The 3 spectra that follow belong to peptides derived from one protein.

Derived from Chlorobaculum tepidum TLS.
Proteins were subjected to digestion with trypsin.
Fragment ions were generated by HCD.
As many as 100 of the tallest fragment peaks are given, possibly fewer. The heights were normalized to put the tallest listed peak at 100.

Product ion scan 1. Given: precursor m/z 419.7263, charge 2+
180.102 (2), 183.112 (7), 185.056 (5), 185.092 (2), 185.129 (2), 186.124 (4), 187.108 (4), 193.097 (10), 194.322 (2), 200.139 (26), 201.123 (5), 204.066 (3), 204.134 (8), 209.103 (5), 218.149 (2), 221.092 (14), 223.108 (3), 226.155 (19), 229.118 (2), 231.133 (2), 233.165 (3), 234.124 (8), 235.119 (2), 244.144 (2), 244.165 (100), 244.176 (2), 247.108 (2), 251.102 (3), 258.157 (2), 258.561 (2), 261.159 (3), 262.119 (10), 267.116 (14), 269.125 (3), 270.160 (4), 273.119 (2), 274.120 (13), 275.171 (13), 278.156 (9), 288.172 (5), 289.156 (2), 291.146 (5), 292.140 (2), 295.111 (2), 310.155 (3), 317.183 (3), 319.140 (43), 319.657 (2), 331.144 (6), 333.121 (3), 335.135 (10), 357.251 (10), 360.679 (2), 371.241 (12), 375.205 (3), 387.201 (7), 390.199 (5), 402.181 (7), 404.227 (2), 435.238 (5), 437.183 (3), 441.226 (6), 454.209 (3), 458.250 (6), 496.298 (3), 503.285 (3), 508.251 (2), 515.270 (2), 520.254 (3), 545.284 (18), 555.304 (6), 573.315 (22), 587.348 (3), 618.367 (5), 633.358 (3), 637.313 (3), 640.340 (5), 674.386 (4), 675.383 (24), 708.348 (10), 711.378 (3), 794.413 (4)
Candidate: YGNFLPK
Confidence: 98%
Matched peaks:
- y2, 244.165
- GNF internal, 319.140
- y6, 675.383
- y2-H2O, 226.155
- b2, 221.092
- a2, 193.097
- b3, 335.135
- y3, 357.251
- y5, 618.367
- NFL internal, 375.205

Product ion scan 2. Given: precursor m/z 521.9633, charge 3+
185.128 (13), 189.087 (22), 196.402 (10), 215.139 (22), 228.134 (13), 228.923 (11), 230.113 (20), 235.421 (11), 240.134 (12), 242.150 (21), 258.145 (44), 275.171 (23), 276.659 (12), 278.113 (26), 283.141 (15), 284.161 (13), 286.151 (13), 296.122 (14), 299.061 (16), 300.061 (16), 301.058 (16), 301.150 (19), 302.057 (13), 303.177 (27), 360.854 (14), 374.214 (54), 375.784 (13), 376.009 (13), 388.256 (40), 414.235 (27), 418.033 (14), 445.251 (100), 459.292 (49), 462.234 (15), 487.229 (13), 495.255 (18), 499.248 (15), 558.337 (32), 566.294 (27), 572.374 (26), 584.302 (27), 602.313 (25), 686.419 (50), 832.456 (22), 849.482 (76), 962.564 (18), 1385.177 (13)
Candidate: STLTQAIYNLALQK
Confidence: 99%
Matched peaks:
- y7, 849.482
- y6, 686.419
- y4, 459.292
- y2-NH3, 258.145
- y3, 388.256
- LTQA internal, 414.235
- b6-H2O, 584.302
- y5, 572.374
- b6, 602.313
- y2, 275.171
- b2, 189.087
- y7-NH3, 832.456
- TQA internal, 301.150
- y8, 962.564
- AIYN internal, 462.234
- TQA-H2O internal, 283.141
- b3-H2O, 284.161

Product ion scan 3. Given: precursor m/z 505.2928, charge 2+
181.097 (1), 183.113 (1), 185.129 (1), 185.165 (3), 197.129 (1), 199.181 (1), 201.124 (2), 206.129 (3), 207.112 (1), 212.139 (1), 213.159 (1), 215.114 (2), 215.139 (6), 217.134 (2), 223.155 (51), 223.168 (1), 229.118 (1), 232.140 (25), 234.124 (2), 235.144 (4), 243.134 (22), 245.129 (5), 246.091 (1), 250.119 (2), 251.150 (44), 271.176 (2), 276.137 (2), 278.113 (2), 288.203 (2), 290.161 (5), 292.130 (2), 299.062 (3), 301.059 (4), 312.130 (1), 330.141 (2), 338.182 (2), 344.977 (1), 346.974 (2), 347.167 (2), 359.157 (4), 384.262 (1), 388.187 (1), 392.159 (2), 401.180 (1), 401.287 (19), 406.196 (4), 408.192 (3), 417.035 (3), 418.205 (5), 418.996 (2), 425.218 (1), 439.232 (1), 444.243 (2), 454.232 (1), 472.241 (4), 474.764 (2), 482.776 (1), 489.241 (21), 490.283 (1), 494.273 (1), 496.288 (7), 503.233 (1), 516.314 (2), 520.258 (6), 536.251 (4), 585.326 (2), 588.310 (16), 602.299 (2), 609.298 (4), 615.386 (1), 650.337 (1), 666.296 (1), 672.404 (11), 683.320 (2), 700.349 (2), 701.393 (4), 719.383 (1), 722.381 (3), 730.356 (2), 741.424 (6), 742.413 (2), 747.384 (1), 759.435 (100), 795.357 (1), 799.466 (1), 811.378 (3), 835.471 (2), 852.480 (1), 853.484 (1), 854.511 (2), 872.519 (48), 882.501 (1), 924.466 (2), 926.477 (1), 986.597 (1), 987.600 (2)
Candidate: HLSGVDLLR
Confidence: 99%
Matched peaks:
- y7, 759.435
- a2, 223.155
- y8, 872.519
- b2, 251.150
- y3, 401.287
- y6, 672.404
- precursor-H2O++, 496.288
- y7-H2O, 741.424
- SGVD internal, 359.157
- b6, 609.298
- b7, 722.381
- y4, 516.314
- y8-H2O, 854.511
- LS internal, 201.124
- y2-NH3, 271.176
- b3, 338.182
- y2, 288.203
- y7-NH3, 742.413
- b8, 835.471
- y3-NH3, 384.262
- DL internal, 229.118
- y5, 615.386
- b5, 494.273
- LS-H2O internal, 183.113
Probably co-isolated: KM(+15.99)PFYQIVAADGR (3+), giving y2 232.140, b2 276.137, y3 347.167, y4 418.205, y5 489.241, b4 520.258, y6 588.310, b5 683.320, y7 701.393, b6 811.378, b7 924.466

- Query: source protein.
  Outer membrane efflux protein, putative (CT1347, Q8KCR6).

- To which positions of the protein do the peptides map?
  HLSGVDLLR (54-62), YGNFLPK (64-70), STLTQAIYNLALQK (440-453).

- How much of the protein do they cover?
  30 of 473 residues; coverage 6%.